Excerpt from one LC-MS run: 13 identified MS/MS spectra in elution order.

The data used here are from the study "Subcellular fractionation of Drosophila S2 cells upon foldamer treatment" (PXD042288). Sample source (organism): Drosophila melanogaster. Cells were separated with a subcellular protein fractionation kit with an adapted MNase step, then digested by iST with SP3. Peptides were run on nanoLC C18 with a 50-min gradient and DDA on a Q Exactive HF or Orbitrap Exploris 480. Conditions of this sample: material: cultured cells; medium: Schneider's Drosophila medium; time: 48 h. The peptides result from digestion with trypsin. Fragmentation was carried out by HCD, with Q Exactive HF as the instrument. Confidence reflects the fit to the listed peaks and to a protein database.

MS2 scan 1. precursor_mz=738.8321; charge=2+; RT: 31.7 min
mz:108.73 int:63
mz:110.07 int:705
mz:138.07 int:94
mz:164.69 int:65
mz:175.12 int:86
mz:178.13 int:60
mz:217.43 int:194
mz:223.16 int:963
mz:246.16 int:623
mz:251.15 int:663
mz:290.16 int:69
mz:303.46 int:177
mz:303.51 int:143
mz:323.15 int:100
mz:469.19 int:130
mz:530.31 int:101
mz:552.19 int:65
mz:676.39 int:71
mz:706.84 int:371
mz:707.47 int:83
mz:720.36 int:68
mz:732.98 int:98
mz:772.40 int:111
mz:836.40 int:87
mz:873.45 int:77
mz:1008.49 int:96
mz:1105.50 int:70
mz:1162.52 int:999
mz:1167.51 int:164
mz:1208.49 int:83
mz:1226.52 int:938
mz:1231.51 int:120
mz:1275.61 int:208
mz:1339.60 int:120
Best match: HIGC[+58.0055]ATSGLM[+15.9949]ADAR, probability 90%
Species: Drosophila melanogaster
Matched peaks: 110.07 -> imm. H; 175.12 -> y1; 223.16 -> a2; 246.16 -> y2; 251.15 -> b2; 290.16 -> b3-H2O; 469.19 -> b4; 706.84 -> p-CH4SO++; 772.40 -> y8-CH4SO; 836.40 -> y8; 1008.49 -> y10; 1105.50 -> y11-CH4SO; 1162.52 -> y12-CH4SO; 1167.51 -> b12-CH4SO; 1208.49 -> y12-H2O; 1226.52 -> y12; 1231.51 -> b12; 1275.61 -> y13-CH4SO; 1339.60 -> y13

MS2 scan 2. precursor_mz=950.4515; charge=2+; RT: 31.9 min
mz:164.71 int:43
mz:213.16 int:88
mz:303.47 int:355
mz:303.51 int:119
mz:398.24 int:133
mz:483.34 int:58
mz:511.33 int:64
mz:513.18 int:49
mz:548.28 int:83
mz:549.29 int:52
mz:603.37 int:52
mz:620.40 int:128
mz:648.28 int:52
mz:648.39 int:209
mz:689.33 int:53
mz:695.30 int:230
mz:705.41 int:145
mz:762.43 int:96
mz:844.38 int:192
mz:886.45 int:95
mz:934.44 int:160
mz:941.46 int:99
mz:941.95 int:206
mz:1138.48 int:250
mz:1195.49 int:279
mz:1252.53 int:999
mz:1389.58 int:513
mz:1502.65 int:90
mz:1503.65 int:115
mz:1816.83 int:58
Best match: VLGQLHGGPSSC[+58.0055]SATGTNR, probability 90%
Species: Achromobacter lyticus
Matched peaks: 213.16 -> b2; 398.24 -> b4; 511.33 -> b5; 548.28 -> y5; 648.39 -> b6; 689.33 -> y7-NH3; 695.30 -> y14++; 705.41 -> b7; 762.43 -> b8; 844.38 -> y17++; 941.46 -> p-H2O++; 941.95 -> p-NH3++; 1138.48 -> y11; 1195.49 -> y12; 1252.53 -> y13; 1389.58 -> y14

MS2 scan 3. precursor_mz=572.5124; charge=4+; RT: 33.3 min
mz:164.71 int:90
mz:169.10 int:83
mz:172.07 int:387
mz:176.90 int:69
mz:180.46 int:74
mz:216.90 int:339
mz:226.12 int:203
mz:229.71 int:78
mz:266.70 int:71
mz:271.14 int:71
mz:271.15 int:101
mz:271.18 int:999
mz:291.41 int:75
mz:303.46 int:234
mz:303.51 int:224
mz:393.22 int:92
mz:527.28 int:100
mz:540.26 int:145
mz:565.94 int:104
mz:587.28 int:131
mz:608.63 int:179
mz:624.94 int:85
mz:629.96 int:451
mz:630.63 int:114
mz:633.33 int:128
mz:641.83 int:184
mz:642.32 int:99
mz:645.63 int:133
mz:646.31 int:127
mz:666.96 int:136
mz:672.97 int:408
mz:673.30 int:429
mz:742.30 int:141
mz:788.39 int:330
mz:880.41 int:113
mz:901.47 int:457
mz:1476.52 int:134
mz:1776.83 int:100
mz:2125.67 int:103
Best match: GNVEEDDM(ox)VPDREEDIRPR, probability 90%
PTMs: oxidation on M8; Species: Drosophila melanogaster
Matched peaks: 172.07 -> b2; 271.14 -> b3; 271.18 -> y4++; 393.22 -> y6++; 527.28 -> y8-NH3++; 629.96 -> y15+++; 641.83 -> y10++; 672.97 -> y16+++; 742.30 -> internal PDREED

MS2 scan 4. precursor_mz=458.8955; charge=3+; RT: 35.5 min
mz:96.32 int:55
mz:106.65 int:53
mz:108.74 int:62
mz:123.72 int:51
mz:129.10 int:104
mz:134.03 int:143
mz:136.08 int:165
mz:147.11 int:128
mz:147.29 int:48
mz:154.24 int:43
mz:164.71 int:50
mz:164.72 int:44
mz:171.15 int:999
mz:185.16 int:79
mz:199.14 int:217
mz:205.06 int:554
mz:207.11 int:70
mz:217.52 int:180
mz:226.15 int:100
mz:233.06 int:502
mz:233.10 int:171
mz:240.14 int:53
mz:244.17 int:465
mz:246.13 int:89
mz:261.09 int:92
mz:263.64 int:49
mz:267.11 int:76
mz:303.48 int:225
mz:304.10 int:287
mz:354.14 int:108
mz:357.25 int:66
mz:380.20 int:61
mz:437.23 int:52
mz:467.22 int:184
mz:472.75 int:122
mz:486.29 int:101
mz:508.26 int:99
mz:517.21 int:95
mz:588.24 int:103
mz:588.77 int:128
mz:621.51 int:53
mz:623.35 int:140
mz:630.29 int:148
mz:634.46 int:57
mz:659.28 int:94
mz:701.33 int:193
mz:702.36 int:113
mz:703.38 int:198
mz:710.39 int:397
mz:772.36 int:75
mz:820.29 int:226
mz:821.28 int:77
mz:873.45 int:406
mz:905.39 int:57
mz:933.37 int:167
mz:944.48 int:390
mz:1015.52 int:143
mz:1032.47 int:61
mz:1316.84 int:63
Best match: VVC[+58.0055]AAYSHELPK, probability 90%
Matched peaks: 129.10 -> y1-H2O; 136.08 -> imm. Y; 147.11 -> y1; 171.15 -> a2; 199.14 -> b2; 205.06 -> internal C[+58.0055]A-CO; 226.15 -> y2-H2O; 233.06 -> internal C[+58.0055]A; 233.10 -> internal VC[+58.0055]-CO; 244.17 -> y2; 261.09 -> internal VC[+58.0055]; 267.11 -> internal HE; 304.10 -> internal C[+58.0055]AA; 354.14 -> internal SHE; 357.25 -> y3; 380.20 -> internal HEL; 437.23 -> y7++; 467.22 -> internal SHEL; 472.75 -> y8++; 486.29 -> y4; 508.26 -> y9++; 517.21 -> internal YSHE; 588.77 -> y10++; 623.35 -> y5; 710.39 -> y6; 873.45 -> y7; 944.48 -> y8; 1015.52 -> y9

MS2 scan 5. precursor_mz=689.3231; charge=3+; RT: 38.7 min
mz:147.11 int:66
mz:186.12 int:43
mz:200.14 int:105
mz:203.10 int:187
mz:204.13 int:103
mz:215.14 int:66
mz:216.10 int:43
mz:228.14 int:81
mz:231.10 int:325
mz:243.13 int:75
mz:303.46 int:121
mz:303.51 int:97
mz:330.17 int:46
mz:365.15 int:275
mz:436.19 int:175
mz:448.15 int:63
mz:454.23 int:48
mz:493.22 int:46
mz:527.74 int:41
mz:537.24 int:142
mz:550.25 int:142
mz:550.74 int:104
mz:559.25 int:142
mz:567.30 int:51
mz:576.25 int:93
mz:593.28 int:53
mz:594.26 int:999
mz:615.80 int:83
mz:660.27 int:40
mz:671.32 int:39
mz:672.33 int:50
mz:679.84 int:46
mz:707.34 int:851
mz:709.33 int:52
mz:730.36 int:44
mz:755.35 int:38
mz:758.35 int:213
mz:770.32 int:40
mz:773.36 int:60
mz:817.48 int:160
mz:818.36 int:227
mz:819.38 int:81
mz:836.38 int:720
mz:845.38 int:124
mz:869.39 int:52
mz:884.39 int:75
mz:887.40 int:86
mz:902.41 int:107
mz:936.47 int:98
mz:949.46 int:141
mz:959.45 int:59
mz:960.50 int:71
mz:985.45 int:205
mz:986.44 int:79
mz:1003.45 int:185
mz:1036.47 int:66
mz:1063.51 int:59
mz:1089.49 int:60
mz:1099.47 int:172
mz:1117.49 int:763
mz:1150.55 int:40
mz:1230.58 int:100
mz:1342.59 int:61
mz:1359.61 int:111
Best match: TEVQHYSGTNIELGTAC[+58.0055]GK, probability 90%
Matched peaks: 147.11 -> y1; 186.12 -> y2-H2O; 200.14 -> internal VQ-CO; 203.10 -> a2; 204.13 -> y2; 215.14 -> internal IE-CO; 216.10 -> internal TN; 228.14 -> internal VQ; 231.10 -> b2; 243.13 -> internal IE; 330.17 -> b3; 365.15 -> y3; 436.19 -> y4; 493.22 -> b9-H2O++; 537.24 -> y5; 550.25 -> b10-H2O++; 550.74 -> b10-NH3++; 559.25 -> b10++; 576.25 -> y6-H2O; 594.26 -> y6; 615.80 -> b11++; 707.34 -> y7; 730.36 -> a6; 758.35 -> b6; 836.38 -> y8; 845.38 -> b7; 884.39 -> b8-H2O; 902.41 -> b8; 949.46 -> y9; 985.45 -> b9-H2O; 1003.45 -> b9; 1063.51 -> y10; 1099.47 -> b10-H2O; 1117.49 -> b10; 1230.58 -> b11; 1342.59 -> b12-NH3; 1359.61 -> b12

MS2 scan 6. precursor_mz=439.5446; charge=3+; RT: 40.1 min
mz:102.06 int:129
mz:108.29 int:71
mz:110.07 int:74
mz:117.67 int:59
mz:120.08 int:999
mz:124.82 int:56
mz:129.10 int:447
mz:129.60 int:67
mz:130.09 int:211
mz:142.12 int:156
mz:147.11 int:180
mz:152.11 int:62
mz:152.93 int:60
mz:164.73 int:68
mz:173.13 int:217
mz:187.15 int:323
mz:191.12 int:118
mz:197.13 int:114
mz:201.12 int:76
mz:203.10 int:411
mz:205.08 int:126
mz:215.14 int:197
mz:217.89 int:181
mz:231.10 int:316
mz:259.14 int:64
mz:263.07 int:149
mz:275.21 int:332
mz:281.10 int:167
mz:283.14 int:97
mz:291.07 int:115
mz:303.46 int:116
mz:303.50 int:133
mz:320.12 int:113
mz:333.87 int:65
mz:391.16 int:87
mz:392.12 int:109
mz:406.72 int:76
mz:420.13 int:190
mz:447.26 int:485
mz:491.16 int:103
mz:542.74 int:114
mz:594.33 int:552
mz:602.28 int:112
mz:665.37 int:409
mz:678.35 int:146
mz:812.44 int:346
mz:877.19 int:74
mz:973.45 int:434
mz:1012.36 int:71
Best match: LTEC[+58.0055]FAFGDKK, probability 90%
Matched peaks: 102.06 -> imm. E; 120.08 -> imm. F; 129.10 -> y1-H2O; 129.60 -> y2-NH3++; 130.09 -> y1-NH3; 147.11 -> y1; 187.15 -> a2; 197.13 -> b2-H2O; 203.10 -> internal TE-CO; 215.14 -> b2; 231.10 -> internal TE; 263.07 -> internal EC[+58.0055]-CO; 275.21 -> y2; 291.07 -> internal EC[+58.0055]; 320.12 -> internal FGD; 391.16 -> internal AFGD; 406.72 -> y7++; 447.26 -> y4; 542.74 -> y9-H2O++; 594.33 -> y5; 602.28 -> y10++; 665.37 -> y6; 812.44 -> y7; 973.45 -> y8

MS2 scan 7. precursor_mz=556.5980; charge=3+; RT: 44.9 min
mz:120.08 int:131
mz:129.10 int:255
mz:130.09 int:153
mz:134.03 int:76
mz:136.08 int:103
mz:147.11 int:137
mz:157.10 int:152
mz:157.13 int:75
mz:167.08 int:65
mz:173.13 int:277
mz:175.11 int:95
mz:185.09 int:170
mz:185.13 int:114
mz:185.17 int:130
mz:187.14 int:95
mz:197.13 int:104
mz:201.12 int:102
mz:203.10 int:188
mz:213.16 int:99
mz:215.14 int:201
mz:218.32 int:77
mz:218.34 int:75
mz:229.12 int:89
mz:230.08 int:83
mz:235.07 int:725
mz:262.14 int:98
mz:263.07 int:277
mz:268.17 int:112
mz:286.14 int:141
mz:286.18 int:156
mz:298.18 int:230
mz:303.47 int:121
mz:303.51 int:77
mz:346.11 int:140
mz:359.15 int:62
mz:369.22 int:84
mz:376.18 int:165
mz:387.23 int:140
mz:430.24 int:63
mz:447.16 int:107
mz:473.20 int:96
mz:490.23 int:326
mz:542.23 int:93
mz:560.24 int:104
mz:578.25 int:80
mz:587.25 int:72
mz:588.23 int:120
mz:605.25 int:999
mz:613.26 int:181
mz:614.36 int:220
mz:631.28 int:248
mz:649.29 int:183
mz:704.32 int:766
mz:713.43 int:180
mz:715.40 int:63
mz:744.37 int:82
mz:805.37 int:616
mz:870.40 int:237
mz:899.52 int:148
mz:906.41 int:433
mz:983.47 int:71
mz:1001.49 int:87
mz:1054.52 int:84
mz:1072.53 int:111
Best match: TC[+58.0055]TTLALTTVDNNDK, probability 90%
Species: Drosophila melanogaster
Matched peaks: 129.10 -> y1-H2O; 130.09 -> y1-NH3; 147.11 -> y1; 157.13 -> internal LA-CO; 173.13 -> internal TV-CO; 175.11 -> internal TT-CO; 185.09 -> internal TT-H2O; 185.13 -> internal LA; 187.14 -> internal TL-CO; 197.13 -> internal TL-H2O; 201.12 -> internal TV; 203.10 -> internal TT; 215.14 -> internal TL; 230.08 -> internal DN; 235.07 -> a2; 262.14 -> y2; 263.07 -> b2; 268.17 -> internal TLA-H2O; 286.18 -> internal TLA; 346.11 -> b3-H2O; 359.15 -> y3-NH3; 376.18 -> y3; 387.23 -> internal TTLA; 447.16 -> b4-H2O; 473.20 -> y4-NH3; 490.23 -> y4; 560.24 -> b5-H2O; 578.25 -> b5; 587.25 -> y5-H2O; 588.23 -> y5-NH3; 605.25 -> y5; 631.28 -> b6-H2O; 649.29 -> b6; 704.32 -> y6; 744.37 -> b7-H2O; 805.37 -> y7; 906.41 -> y8; 1001.49 -> y9-H2O; 1072.53 -> y10-H2O

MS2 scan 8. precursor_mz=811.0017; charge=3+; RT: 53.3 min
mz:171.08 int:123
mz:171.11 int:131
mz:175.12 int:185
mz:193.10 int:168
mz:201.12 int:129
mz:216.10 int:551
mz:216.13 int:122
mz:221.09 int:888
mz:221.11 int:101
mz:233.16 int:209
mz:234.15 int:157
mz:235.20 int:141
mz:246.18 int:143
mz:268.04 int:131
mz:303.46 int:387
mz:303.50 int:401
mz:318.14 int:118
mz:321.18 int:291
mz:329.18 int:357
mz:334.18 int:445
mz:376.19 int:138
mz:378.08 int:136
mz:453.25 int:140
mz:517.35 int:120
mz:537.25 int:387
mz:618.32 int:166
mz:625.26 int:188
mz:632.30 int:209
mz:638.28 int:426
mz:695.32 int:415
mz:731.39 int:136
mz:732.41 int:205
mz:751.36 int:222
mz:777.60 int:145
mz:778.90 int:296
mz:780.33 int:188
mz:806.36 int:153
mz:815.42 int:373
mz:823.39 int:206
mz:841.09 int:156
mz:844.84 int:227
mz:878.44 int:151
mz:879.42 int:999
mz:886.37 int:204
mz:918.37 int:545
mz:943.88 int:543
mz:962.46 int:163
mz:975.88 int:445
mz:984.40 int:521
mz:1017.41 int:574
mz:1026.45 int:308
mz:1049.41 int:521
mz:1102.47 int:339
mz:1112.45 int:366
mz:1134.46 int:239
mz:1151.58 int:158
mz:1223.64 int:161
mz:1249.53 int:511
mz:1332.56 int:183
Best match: YGLFDFEYM[+15.9949]HQC[+58.0055]QGTSESSK, probability 90%
Species: Drosophila melanogaster
Matched peaks: 171.11 -> internal GL; 193.10 -> a2; 216.13 -> y2-H2O; 221.09 -> b2; 234.15 -> y2; 321.18 -> y3; 334.18 -> b3; 376.19 -> internal LFD; 537.25 -> y5; 625.26 -> y11++; 695.32 -> y7; 806.36 -> y8-NH3; 823.39 -> y8; 844.84 -> y14++; 886.37 -> y15-CH4SO++; 918.37 -> y15++; 975.88 -> y16++; 984.40 -> y9; 1017.41 -> y17-CH4SO++; 1049.41 -> y17++; 1102.47 -> y19-CH4SO++; 1112.45 -> y10; 1134.46 -> y19++; 1249.53 -> y11; 1332.56 -> y12-CH4SO

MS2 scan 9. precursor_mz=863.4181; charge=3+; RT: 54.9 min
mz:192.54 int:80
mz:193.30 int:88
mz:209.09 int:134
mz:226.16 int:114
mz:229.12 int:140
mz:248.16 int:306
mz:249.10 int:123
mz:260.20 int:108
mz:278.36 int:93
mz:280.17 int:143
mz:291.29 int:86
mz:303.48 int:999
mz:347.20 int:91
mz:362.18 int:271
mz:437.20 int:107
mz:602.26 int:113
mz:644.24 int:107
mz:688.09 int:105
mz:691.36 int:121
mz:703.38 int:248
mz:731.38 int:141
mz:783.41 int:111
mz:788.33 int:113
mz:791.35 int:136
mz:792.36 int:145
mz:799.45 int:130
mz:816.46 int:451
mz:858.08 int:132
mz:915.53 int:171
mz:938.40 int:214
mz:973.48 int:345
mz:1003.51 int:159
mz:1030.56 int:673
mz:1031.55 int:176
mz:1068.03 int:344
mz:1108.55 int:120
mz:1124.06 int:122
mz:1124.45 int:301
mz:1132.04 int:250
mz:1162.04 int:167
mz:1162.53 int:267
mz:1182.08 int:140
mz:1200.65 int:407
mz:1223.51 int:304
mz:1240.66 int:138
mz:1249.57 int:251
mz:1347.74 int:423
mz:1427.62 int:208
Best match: EPVEQNC[+58.0055]HFVFGIDVLSRPDTK, probability 90%
Matched peaks: 209.09 -> b2-H2O; 229.12 -> internal VE; 248.16 -> y2; 437.20 -> b4-H2O; 703.38 -> y6; 816.46 -> y7; 915.53 -> y8; 1030.56 -> y9; 1124.45 -> b9-H2O; 1132.04 -> y19++; 1162.04 -> b20-H2O++; 1162.53 -> b20-NH3++; 1200.65 -> y11; 1223.51 -> b10-H2O; 1347.74 -> y12; 1427.62 -> b12-H2O

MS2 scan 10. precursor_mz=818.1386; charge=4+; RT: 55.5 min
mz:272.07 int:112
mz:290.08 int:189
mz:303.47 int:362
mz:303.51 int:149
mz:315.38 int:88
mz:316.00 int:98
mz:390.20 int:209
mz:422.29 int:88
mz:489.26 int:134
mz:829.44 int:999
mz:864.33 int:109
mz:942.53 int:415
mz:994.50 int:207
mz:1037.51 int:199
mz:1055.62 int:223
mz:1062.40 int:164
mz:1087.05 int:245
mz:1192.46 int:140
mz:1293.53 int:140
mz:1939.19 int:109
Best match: C[+58.0055]QGGNNAGHTVVANGTEFDFHLLPSGVVNEK, probability 90%
Matched peaks: 272.07 -> b2-H2O; 290.08 -> b2; 390.20 -> y3; 489.26 -> y4; 829.44 -> y8; 942.53 -> y9; 1037.51 -> y19++; 1055.62 -> y10; 1087.05 -> y20++

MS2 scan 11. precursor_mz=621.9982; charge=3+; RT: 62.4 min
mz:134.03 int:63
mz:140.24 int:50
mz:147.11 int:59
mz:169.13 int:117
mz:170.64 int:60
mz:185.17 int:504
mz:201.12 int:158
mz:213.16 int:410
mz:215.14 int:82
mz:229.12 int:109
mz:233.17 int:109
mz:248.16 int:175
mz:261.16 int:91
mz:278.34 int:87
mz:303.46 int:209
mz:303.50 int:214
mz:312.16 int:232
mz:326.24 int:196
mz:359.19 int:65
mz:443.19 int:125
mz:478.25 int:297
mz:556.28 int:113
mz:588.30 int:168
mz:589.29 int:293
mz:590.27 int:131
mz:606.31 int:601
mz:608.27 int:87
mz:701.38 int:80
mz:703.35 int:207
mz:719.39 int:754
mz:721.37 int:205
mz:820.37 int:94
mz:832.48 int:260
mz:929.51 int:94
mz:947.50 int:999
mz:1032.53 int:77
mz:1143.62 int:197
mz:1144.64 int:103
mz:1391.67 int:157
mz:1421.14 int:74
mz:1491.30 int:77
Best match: IVIFSC[+58.0055]PVDIIQTETK, probability 90%
Species: Drosophila melanogaster
Matched peaks: 147.11 -> y1; 185.17 -> a2; 201.12 -> internal DI-CO; 213.16 -> b2; 229.12 -> internal DI; 233.17 -> internal IF-CO; 248.16 -> y2; 261.16 -> internal IF; 312.16 -> internal PVD; 326.24 -> b3; 359.19 -> y3-H2O; 478.25 -> y4; 588.30 -> y5-H2O; 589.29 -> y5-NH3; 606.31 -> y5; 701.38 -> y6-H2O; 703.35 -> b6-H2O; 719.39 -> y6; 721.37 -> b6; 832.48 -> y7; 929.51 -> y8-H2O; 947.50 -> y8; 1143.62 -> y10; 1391.67 -> y12

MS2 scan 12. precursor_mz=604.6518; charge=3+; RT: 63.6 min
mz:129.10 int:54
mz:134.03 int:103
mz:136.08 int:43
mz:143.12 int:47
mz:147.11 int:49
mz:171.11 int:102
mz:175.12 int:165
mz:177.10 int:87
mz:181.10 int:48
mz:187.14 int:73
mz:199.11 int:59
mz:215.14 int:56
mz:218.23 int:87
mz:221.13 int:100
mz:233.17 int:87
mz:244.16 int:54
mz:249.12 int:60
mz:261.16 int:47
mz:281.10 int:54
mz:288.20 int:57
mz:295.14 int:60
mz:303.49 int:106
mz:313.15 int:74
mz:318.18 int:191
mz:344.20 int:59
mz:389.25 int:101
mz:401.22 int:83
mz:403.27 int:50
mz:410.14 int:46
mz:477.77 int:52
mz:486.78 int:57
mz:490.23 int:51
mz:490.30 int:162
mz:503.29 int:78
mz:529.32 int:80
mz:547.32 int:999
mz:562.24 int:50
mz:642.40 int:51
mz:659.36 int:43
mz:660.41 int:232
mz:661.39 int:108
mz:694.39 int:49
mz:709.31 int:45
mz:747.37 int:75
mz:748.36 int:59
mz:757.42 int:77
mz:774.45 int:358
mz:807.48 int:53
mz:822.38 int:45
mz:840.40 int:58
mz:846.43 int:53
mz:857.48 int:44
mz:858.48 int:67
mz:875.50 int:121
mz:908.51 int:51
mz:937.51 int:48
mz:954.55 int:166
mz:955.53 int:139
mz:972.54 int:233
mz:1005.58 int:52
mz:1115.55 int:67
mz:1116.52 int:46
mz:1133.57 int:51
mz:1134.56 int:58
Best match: LGFLTFC[+58.0055]PTNLGTTIR, probability 90%
Species: Drosophila melanogaster
Matched peaks: 143.12 -> a2; 171.11 -> b2; 175.12 -> y1; 181.10 -> internal PT-H2O; 187.14 -> internal LT-CO; 199.11 -> internal PT; 215.14 -> internal LT; 221.13 -> internal TF-CO; 233.17 -> internal FL-CO; 249.12 -> internal TF; 261.16 -> internal FL; 288.20 -> y2; 295.14 -> internal PTN-H2O; 313.15 -> internal PTN; 318.18 -> b3; 389.25 -> y3; 410.14 -> internal TFC[+58.0055]; 477.77 -> y9-H2O++; 486.78 -> y9++; 490.30 -> y4; 529.32 -> y5-H2O; 547.32 -> y5; 642.40 -> y6-H2O; 660.41 -> y6; 757.42 -> y7-NH3; 774.45 -> y7; 822.38 -> b7-H2O; 840.40 -> b7; 857.48 -> y8-H2O; 858.48 -> y8-NH3; 875.50 -> y8; 954.55 -> y9-H2O; 955.53 -> y9-NH3; 972.54 -> y9; 1115.55 -> y10-H2O; 1116.52 -> y10-NH3; 1133.57 -> y10

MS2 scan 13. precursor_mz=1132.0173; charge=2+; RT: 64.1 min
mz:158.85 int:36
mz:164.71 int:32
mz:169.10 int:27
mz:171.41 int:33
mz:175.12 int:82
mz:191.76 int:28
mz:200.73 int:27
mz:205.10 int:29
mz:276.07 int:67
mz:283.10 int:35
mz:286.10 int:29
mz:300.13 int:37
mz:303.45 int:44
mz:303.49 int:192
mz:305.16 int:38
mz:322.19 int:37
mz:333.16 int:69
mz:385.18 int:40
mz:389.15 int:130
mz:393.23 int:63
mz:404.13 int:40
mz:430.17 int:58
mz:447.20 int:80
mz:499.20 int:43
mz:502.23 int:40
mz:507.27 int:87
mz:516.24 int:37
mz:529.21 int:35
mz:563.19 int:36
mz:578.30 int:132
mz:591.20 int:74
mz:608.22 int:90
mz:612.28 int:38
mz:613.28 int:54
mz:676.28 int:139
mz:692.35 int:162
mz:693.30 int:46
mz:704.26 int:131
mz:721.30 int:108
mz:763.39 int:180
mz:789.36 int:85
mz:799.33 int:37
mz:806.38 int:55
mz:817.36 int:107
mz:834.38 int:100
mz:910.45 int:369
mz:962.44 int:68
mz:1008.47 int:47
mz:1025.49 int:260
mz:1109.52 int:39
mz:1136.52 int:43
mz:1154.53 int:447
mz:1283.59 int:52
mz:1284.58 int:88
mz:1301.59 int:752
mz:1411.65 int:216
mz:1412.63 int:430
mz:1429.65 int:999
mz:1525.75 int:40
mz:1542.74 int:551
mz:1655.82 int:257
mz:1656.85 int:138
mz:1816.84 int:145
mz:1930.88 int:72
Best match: FGQNC[+58.0055]LIQFEDFANANAFR, probability 90%
Matched peaks: 175.12 -> y1; 205.10 -> b2; 276.07 -> internal NC[+58.0055]; 300.13 -> internal GQN; 305.16 -> a3; 322.19 -> y2; 333.16 -> b3; 389.15 -> internal NC[+58.0055]L; 393.23 -> y3; 430.17 -> b4-NH3; 447.20 -> b4; 502.23 -> internal NC[+58.0055]LI; 507.27 -> y4; 578.30 -> y5; 591.20 -> b5-NH3; 608.22 -> b5; 692.35 -> y6; 704.26 -> b6-NH3; 721.30 -> b6; 763.39 -> y7; 817.36 -> b7-NH3; 834.38 -> b7; 910.45 -> y8; 962.44 -> b8; 1025.49 -> y9; 1109.52 -> b9; 1136.52 -> y10-H2O; 1154.53 -> y10; 1283.59 -> y11-H2O; 1284.58 -> y11-NH3; 1301.59 -> y11; 1411.65 -> y12-H2O; 1412.63 -> y12-NH3; 1429.65 -> y12; 1542.74 -> y13; 1655.82 -> y14; 1816.84 -> y15; 1930.88 -> y16